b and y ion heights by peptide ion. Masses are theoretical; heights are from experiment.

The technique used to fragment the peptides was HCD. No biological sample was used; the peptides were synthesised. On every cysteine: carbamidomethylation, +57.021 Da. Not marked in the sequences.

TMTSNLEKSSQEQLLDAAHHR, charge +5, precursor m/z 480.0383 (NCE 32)
175.119, 43 y1+ / 225.122, 19 y3++ / 233.095, 43 b2+ / 260.641, 16 y4++ / 296.159, 46 y5++ / 312.178, 41 y2+ / 334.143, 13 b3+ / 353.673, 65 y6++
410.215, 96 y7++ / 421.175, 4 b4+ / 449.237, 49 y3+ / 466.757, 77 y8++ / 520.274, 36 y4+ / 530.786, 10 y9++ / 535.218, 7 b5+ / 540.255, 4 b10++
540.613, 6 y14+++ / 591.311, 51 y5+ / 595.307, 9 y10++ / 604.285, 3 b11++ / 621.322, 6 y16+++ / 648.302, 9 b6+ / 659.337, 9 y11++ / 706.338, 100 y6+
746.369, 7 y13++ / 810.416, 4 y14++ / 819.422, 36 y7+ / 932.506, 6 y8+

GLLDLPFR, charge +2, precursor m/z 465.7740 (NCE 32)
171.113, 26 b2+ / 175.119, 15 y1+ / 266.666, 1 y4++ / 284.197, 5 b3+ / 322.187, 3 y2+ / 399.224, 7 b4+ / 419.240, 67 y3+ / 532.324, 93 y4+
647.351, 100 y5+ / 760.435, 67 y6+

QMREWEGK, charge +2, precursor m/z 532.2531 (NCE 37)
147.113, 58 y1+ / 204.134, 100 y2+ / 333.177, 6 y3+ / 459.200, 7 b7++ / 545.250, 17 b4+ / 648.299, 5 y5+ / 731.329, 28 b5+ / 804.400, 5 y6+
860.372, 57 b6+ / 917.393, 34 b7+ / 935.440, 25 y7+

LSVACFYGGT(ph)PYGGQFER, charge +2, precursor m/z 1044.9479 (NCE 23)
175.119, 30 y1+ / 304.162, 10 y2+ / 371.229, 13 b4+ / 451.230, 32 y3+ / 531.260, 24 b5+ / 636.310, 16 y5+ / 678.328, 11 b6+ / 693.331, 44 y6+
841.391, 25 b7+ / 859.837, 25 y14++ / 895.356, 22 y15++ / 944.890, 18 y16++ / 953.448, 100 y8+ / 955.434, 12 b9+ / 1136.448, 12 b10+ / 1191.483, 21 y10+
1248.505, 95 y11+ / 1411.568, 35 y12+ / 1558.636, 16 y13+

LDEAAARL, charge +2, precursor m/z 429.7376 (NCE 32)
132.102, 3 y1+ / 215.642, 2 y4++ / 229.118, 47 b2+ / 288.203, 11 y2+ / 358.161, 7 b3+ / 359.240, 19 y3+ / 430.277, 62 y4+ / 501.314, 71 y5+
630.357, 100 y6+ / 727.373, 6 b7+ / 745.384, 97 y7+

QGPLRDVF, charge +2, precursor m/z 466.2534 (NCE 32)
166.086, 100 y1+ / 186.087, 9 b2+ / 334.180, 8 b6++ / 373.713, 22 y6++ / 383.714, 34 b7++ / 536.283, 35 y4+ / 649.367, 22 y5+ / 667.352, 15 b6+
746.420, 91 y6+ / 766.421, 5 b7+ / 803.441, 39 y7+

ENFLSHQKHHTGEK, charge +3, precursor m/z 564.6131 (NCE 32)
147.113, 21 y1+ / 244.093, 29 b2+ / 276.155, 4 y2+ / 286.145, 11 y5++ / 333.177, 13 y3+ / 354.675, 10 y6++ / 391.161, 10 b3+ / 434.225, 23 y4+
551.281, 26 y9++ / 571.283, 23 y5+ / 594.797, 100 y10++ / 651.339, 58 y11++ / 708.342, 18 y6+ / 724.873, 66 y12++ / 773.363, 27 b13++ / 781.895, 16 y13++
836.437, 10 y7+ / 964.496, 9 y8+

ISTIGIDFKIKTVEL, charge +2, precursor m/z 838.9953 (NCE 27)
132.102, 6 y1+ / 201.123, 32 b2+ / 261.145, 23 y2+ / 302.171, 48 b3+ / 360.213, 10 y3+ / 415.255, 14 b4+ / 461.261, 6 y4+ / 472.277, 37 b5+
585.361, 13 b6+ / 589.356, 45 y5+ / 608.869, 13 b11++ / 631.871, 31 y11++ / 659.392, 30 b12++ / 688.413, 41 y12++ / 700.388, 14 b7+ / 702.440, 24 y6+
708.927, 59 b13++ / 738.937, 62 y13++ / 773.448, 72 b14++ / 782.453, 82 y14++ / 975.551, 8 b9+ / 977.603, 46 y8+ / 1088.635, 35 b10+ / 1092.630, 69 y9+
1205.714, 23 y10+ / 1216.730, 32 b11+ / 1262.735, 100 y11+ / 1317.778, 13 b12+ / 1375.820, 13 y12+ / 1416.846, 14 b13+ / 1476.867, 10 y13+

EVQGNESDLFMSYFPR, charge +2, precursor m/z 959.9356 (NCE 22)
175.119, 13 y1+ / 229.118, 7 b2+ / 272.172, 66 y2+ / 357.177, 17 b3+ / 419.240, 57 y3+ / 528.241, 8 b5+ / 582.303, 21 y4+ / 657.284, 14 b6+
669.336, 67 y5+ / 744.316, 6 b7+ / 800.376, 52 y6+ / 845.880, 100 y14++ / 947.444, 50 y7+ / 972.427, 12 b9+ / 1060.528, 17 y8+ / 1119.495, 15 b10+
1175.555, 21 y9+ / 1250.536, 10 b11+ / 1262.587, 46 y10+ / 1337.568, 6 b12+ / 1391.630, 23 y11+ / 1500.631, 6 b13+ / 1505.673, 8 y12+ / 1562.694, 43 y13+
1647.700, 10 b14+ / 1690.753, 7 y14+

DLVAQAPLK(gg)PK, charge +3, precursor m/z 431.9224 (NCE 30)
147.113, 30 y1+ / 229.118, 100 b2+ / 244.166, 30 y2+ / 328.187, 16 b3+ / 348.724, 38 y5++ / 399.224, 11 b4+ / 486.303, 23 y3+ / 598.320, 5 b6+
599.388, 13 y4+ / 696.440, 81 y5+ / 767.477, 27 y6+ / 895.536, 6 y7+

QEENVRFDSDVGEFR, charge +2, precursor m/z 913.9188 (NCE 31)
175.119, 23 y1+ / 258.108, 5 b2+ / 322.187, 67 y2+ / 387.151, 3 b3+ / 508.251, 8 y4+ / 607.320, 100 y5+ / 663.826, 3 y11++ / 720.847, 21 y12++
722.347, 3 y6+ / 756.363, 5 b6+ / 785.368, 28 y13++ / 809.379, 44 y7+ / 924.406, 8 y8+ / 1018.459, 31 b8+ / 1071.474, 13 y9+ / 1220.518, 49 b10+
1319.586, 3 b11+ / 1505.650, 15 b13+

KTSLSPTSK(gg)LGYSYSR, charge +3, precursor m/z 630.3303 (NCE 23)
175.119, 2 y1+ / 230.150, 2 b2+ / 262.151, 3 y2+ / 423.211, 5 y7++ / 425.214, 5 y3+ / 430.266, 9 b4+ / 512.246, 19 y4+ / 517.298, 22 b5+
522.788, 13 b9++ / 544.280, 7 y8++ / 579.330, 48 b10++ / 587.796, 8 y9++ / 607.841, 15 b11++ / 614.351, 2 b6+ / 638.320, 1 y10++ / 675.310, 18 y5+
686.846, 23 y11++ / 689.372, 13 b12++ / 715.398, 11 b7+ / 730.362, 11 y12++ / 732.331, 100 y6+ / 732.888, 5 b13++ / 786.904, 2 y13++ / 802.430, 10 b8+
814.420, 3 b14++ / 830.420, 11 y14++ / 845.415, 33 y7+ / 857.936, 2 b15++ / 880.944, 27 y15++ / 1044.568, 6 b9+ / 1372.686, 2 y11+

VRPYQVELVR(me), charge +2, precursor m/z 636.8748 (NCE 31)
189.135, 46 y1+ / 256.177, 38 b2+ / 288.203, 2 y2+ / 401.287, 12 y3+ / 436.735, 3 b7++ / 493.277, 3 b8++ / 509.290, 31 y8++ / 530.330, 3 y4+
587.341, 4 y9++ / 629.398, 3 y5+ / 757.457, 7 y6+ / 872.462, 21 b7+ / 920.520, 3 y7+ / 985.547, 13 b8+ / 1017.573, 100 y8+ / 1084.615, 28 b9+